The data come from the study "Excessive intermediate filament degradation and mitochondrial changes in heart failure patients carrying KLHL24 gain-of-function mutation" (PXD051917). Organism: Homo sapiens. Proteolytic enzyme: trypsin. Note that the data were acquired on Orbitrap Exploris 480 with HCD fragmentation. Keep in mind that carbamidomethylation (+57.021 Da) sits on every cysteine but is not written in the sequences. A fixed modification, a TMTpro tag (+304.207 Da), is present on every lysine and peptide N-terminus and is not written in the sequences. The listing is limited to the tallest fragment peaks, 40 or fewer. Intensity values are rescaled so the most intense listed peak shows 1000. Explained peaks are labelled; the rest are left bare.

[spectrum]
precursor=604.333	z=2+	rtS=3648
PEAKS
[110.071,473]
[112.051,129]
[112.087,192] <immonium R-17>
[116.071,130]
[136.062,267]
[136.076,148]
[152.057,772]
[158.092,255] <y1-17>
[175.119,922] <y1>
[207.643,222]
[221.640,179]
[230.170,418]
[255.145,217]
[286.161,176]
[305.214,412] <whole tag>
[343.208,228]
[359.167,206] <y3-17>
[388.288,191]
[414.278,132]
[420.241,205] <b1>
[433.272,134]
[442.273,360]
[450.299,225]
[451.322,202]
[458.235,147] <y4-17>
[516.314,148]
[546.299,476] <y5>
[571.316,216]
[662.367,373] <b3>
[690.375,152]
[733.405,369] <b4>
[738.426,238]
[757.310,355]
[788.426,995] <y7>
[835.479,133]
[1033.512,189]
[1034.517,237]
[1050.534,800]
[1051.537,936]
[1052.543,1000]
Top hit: DLEAVNSR, very strong
Modified residues: only the fixed ones | Chemical formula: C44[13C]7H87N13[15N]2O18 | Calculated monoisotopic mass: 1206.6529 Da | Matched intensity: 34% | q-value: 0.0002 | From protein: Coiled-coil domain-containing protein 167 (CCDC167, Q9P0B6) | Residues: 28-35 | Species: Homo sapiens | Measured neutral mass: 1206.651 Da | Order not fixed by the main ion series: L2-E3, V5-S7